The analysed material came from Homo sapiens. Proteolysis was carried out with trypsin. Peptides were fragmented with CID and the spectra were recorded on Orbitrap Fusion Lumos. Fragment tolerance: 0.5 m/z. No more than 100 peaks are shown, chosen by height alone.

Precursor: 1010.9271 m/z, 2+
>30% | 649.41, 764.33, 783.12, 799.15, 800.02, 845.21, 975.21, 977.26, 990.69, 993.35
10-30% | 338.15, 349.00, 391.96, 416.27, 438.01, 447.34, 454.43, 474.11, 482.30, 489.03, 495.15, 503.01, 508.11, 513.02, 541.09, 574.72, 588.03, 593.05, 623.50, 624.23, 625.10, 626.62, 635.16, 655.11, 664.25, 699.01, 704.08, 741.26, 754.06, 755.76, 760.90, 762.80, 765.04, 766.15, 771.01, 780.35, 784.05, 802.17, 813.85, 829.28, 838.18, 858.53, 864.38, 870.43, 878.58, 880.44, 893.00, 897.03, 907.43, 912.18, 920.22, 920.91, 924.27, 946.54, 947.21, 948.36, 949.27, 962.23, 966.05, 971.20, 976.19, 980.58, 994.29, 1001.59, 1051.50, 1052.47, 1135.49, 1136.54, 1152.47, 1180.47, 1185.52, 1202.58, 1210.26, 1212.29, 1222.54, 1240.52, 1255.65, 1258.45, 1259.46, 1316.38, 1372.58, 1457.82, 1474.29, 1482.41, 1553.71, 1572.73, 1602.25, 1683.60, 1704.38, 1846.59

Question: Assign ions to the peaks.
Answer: y2 +YR (338.15), y5 +PTL (649.41), y6 +D (764.33), y8 +MR (1051.50), y9 +C(triox) (1202.58), y15^2+ (897.03), b12 (1372.58), b15 +PTL (1683.60), b16 +Y (1846.59), b8-NH3 (802.17)

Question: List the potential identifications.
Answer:
  IDMSSNNGC(triox)MRDPTLYR (confidence 0.90)